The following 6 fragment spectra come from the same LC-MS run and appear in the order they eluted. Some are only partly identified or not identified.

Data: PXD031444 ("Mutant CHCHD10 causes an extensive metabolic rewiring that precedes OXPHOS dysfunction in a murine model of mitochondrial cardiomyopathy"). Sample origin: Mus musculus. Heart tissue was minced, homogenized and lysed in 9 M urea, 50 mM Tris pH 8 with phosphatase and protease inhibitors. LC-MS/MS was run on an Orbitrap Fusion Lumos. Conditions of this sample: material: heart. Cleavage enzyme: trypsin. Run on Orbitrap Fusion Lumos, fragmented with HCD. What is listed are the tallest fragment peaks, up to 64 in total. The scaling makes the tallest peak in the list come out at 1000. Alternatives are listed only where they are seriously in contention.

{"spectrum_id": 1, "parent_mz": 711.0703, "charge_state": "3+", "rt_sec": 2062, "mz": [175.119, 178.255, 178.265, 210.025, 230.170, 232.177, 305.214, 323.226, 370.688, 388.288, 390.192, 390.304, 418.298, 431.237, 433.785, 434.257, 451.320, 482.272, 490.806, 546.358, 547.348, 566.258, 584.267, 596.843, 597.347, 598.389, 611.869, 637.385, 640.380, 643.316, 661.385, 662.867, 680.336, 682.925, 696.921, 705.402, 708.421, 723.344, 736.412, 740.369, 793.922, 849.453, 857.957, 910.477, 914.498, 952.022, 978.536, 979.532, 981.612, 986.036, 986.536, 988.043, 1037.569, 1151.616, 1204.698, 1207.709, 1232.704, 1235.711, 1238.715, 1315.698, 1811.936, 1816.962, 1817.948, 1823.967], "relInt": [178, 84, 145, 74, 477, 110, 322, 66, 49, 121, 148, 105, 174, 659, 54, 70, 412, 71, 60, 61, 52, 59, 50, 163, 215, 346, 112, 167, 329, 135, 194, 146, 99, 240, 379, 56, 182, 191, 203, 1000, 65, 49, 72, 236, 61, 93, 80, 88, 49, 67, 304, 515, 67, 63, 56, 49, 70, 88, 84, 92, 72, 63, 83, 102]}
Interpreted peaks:
451.320: y1
637.385: y3
708.421: y4
434.257: b1
433.785: b2++
490.806: b3++
596.843: b5++
305.214: intact tag
597.347: b5++ iso1
Candidate sequences: {"[+304.2071]-EK[+304.2071]NPDMVAGEK[+304.2071] via the M+1 peak": "very low", "[+304.2071]-EK[+304.2071]N[+0.9840]PDMVAGEK[+304.2071]": "very low"}
The 1 Da shift has two readings: isotope or deamidation.

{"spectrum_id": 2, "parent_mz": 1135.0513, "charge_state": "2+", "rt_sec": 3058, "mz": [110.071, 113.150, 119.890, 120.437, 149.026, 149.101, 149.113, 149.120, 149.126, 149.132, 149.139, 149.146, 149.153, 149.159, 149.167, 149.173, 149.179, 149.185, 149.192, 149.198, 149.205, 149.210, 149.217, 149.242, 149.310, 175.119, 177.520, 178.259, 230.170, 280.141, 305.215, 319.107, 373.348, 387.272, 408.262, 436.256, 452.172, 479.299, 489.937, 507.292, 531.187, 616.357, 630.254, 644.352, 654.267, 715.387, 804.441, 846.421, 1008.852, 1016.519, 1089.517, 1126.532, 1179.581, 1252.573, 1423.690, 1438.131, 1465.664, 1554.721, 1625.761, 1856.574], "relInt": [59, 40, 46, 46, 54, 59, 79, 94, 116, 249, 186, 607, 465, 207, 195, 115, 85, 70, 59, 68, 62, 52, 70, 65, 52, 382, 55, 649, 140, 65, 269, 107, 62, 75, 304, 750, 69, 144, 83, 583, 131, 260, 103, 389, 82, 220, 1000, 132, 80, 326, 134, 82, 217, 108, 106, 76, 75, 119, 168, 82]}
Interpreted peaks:
175.119: y1
387.272: y3
804.441: y7
1016.519: y9
1179.581: y10
436.256: b1
507.292: b2
644.352: b3
715.387: b4
846.421: b5
1089.517: b7
1252.573: b8
408.262: a1
479.299: a2
616.357: a3
280.141: AHA internal
319.107: SC[+57.0215]A internal
531.187: PDSC[+57.0215]A internal
630.254: PDSC[+57.0215]AV internal
110.071: imm. H
305.215: intact tag
Candidate sequences: {"[+304.2071]-MAHAMNEYPDSC[+57.0215]AVLVR via the M+1 peak": "very high"}
Monoisotopic mass: 2267.0822 Da | Explained intensity: 53% | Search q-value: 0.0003 | Protein match: Methylthioribulose-1-phosphate dehydratase (Apip, Q9WVQ5) | Species: Mus musculus

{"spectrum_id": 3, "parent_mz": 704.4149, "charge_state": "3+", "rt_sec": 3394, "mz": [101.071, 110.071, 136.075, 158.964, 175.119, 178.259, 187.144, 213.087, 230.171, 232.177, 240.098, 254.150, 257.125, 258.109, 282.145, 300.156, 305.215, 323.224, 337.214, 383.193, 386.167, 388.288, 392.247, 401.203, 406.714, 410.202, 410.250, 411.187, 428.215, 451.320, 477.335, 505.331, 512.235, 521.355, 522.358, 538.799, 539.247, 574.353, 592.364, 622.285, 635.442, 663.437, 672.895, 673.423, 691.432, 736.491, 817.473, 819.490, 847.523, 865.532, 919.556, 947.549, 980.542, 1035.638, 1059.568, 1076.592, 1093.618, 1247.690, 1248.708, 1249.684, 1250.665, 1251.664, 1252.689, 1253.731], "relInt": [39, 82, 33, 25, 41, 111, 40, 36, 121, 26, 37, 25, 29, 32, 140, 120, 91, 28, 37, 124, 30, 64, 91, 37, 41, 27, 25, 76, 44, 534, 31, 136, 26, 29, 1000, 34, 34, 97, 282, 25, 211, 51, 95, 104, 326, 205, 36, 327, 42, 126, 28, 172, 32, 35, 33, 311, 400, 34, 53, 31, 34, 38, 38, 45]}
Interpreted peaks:
451.320: y1
522.358: y2
635.442: y3
736.491: y4
865.532: y5
1035.638: y6
392.247: b1
505.331: b2
592.364: b3
691.432: b4
819.490: b5
947.549: b6
1076.592: b7
847.523: y5-H2O
574.353: b3-H2O
673.423: b4-H2O
1059.568: b7-NH3
477.335: a2
663.437: a4
919.556: a6
240.098: QE-H2O internal
257.125: QQ internal
258.109: QE internal
282.145: EK[+42.0106]-H2O internal
300.156: EK[+42.0106] internal
383.193: K[+42.0106]ET-H2O internal
386.167: QQE internal
401.203: K[+42.0106]ET internal
410.202: QEK[+42.0106]-H2O internal
428.215: QEK[+42.0106] internal
101.071: imm. Q
305.215: intact tag
Candidate sequences: {"[+304.2071]-SISVQQEK[+42.0106]ETIAK[+304.2071]": "high"}
Monoisotopic mass: 2110.2131 Da | Explained intensity: 73% | Protein match: ATP synthase peripheral stalk subunit b, mitochondrial (Atp5pb, Q9CQQ7) | Species: Mus musculus

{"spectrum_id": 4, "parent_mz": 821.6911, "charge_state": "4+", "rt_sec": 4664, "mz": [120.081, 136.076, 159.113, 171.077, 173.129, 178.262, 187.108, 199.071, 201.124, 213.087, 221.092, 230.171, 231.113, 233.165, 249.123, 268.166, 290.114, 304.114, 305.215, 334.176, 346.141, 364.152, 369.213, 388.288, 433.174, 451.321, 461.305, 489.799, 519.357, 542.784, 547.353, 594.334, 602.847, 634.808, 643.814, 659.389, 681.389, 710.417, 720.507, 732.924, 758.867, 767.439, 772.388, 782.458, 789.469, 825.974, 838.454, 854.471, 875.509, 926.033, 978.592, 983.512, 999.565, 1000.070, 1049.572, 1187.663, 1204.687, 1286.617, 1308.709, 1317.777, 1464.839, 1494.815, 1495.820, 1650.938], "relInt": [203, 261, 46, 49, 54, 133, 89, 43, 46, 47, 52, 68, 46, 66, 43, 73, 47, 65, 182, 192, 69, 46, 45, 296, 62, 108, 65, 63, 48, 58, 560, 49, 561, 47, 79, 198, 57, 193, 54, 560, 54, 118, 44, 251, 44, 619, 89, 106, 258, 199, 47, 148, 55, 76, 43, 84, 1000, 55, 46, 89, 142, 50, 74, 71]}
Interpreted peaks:
451.321: y1
720.507: y3
978.592: y5
489.799: y5++
1204.687: y7
602.847: y7++
1317.777: y8
659.389: y8++
1464.839: y9
732.924: y9++
782.458: y10++
1650.938: y11
825.974: y11++
875.509: y12++
926.033: y13++
999.565: y14++
547.353: b2
710.417: b3
767.439: b4
854.471: b5
983.512: b6
542.784: b7++
1286.617: b9
643.814: b9++
1187.663: y7-NH3
594.334: y7-NH3++
634.808: b9-H2O++
758.867: b11-H2O++
519.357: a2
159.113: VS-CO internal
173.129: TV-CO internal
187.108: VS internal
201.124: TV internal
221.092: YG internal
231.113: FT-H2O internal
249.123: FT internal
304.114: TSD internal
334.176: SVF internal
346.141: DFT-H2O internal
364.152: DFT internal
120.081: imm. F
136.076: imm. Y
305.215: intact tag
1000.070: y14++ iso1
Candidate sequences: {"NK[+304.2071]YGSETSDFTVSVFIPEEELRK[+304.2071]": "very high"}
Monoisotopic mass: 3282.7269 Da | Explained intensity: 84% | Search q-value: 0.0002 | Protein match: Myomesin-1 (Myom1, Q62234) | Species: Mus musculus

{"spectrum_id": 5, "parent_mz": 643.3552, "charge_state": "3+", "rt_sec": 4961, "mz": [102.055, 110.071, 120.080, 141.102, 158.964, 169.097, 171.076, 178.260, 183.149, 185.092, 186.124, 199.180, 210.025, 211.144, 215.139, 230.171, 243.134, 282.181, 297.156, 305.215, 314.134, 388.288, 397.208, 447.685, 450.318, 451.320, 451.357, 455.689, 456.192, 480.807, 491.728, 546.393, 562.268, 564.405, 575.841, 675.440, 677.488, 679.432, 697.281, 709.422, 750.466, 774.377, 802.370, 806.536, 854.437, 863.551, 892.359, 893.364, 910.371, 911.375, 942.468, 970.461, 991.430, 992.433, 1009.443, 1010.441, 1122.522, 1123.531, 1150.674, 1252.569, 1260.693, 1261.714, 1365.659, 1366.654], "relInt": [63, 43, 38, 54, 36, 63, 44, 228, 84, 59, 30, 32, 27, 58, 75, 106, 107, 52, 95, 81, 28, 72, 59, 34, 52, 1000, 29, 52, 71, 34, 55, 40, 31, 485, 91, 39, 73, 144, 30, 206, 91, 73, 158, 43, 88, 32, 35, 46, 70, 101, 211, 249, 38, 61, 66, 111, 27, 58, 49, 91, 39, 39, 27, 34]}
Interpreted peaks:
451.320: y1
564.405: y2
677.488: y3
806.536: y4
910.371: b8
455.689: b8++
1009.443: b9
1122.522: b10
546.393: y2-H2O
892.359: b8-H2O
991.430: b9-H2O
185.092: a2
102.055: imm. E
110.071: imm. H
305.215: intact tag
Candidate sequences: {"DPDMVHNTVLELIK[+304.2071]": "high"}
Monoisotopic mass: 1927.0409 Da | Explained intensity: 37% | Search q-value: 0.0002 | Protein match: 2,4-dienoyl-CoA reductase [(3E)-enoyl-CoA-producing], mitochondrial (Decr1, Q9CQ62) | Species: Mus musculus

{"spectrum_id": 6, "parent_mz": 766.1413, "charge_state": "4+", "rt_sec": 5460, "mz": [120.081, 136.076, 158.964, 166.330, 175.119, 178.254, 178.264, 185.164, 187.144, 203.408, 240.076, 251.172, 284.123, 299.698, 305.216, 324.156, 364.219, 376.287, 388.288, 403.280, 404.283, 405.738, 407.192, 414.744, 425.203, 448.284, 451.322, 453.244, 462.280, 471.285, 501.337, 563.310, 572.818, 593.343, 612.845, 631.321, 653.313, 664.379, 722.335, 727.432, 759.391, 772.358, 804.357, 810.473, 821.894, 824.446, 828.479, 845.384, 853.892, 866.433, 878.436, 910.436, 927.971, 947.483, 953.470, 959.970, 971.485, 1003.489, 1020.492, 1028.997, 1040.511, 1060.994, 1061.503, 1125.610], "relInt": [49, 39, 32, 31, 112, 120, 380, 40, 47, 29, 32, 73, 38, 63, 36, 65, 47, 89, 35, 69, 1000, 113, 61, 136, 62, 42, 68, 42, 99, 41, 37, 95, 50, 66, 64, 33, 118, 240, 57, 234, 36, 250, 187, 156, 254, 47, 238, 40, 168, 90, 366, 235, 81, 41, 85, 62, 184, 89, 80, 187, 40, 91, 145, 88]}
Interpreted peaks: no assignments
Candidate sequences: unidentified